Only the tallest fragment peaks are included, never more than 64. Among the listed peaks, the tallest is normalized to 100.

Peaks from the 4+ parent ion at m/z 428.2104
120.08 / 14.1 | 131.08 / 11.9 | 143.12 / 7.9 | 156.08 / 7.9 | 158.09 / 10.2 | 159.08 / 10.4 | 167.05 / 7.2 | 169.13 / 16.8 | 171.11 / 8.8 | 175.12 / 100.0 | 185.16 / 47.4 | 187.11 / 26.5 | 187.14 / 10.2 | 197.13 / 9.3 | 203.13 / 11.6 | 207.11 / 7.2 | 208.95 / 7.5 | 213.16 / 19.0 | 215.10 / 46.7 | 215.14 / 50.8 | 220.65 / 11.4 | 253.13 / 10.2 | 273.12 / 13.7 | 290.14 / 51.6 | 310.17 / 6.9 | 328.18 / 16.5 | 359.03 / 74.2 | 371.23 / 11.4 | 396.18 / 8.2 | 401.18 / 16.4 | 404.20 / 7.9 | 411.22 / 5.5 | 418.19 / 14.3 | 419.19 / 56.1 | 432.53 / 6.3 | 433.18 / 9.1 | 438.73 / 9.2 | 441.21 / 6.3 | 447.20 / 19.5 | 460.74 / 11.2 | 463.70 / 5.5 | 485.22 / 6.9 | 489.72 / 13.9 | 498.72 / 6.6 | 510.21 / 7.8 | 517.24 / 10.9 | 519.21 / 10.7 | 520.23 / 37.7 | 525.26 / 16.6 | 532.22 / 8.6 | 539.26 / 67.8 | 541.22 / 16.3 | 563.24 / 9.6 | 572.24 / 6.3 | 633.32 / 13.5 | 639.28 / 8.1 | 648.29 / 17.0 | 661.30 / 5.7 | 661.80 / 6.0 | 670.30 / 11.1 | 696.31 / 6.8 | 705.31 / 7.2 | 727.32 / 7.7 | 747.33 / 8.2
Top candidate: VLGTPVETIELTEDR + a calcium ion in place of two protons (+37.947 Da) (site open) (confidence 0.90)
Neutral mass: 1708.812 Da
Peaks accounted for: {"158.09": "y1-NH3", "175.12": "y1", "185.16": "a2", "213.16": "b2", "273.12": "y2-NH3", "290.14": "y2", "371.23": "b4", "401.18": "y3-H2O", "419.19": "y3", "520.23": "y4", "563.24": "y9-H2O++", "572.24": "y9++", "633.32": "y5", "661.30": "y11-H2O++", "661.80": "y11-H2O++ M+1", "670.30": "y11++"}

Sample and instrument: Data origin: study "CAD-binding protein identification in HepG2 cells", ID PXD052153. The sample originates from Homo sapiens. Recorded for this sample: strain: HepG2; material: cell lysate; genotype: stable expression of FLAG-tagged CAD; treatment: pull-down with bait FLAG-CAD; extract: anti-FLAG M2 affinity purification, on-bead tryptic digest. Proteins were proteolysed with trypsin. Note that the data were acquired on Q Exactive with HCD fragmentation.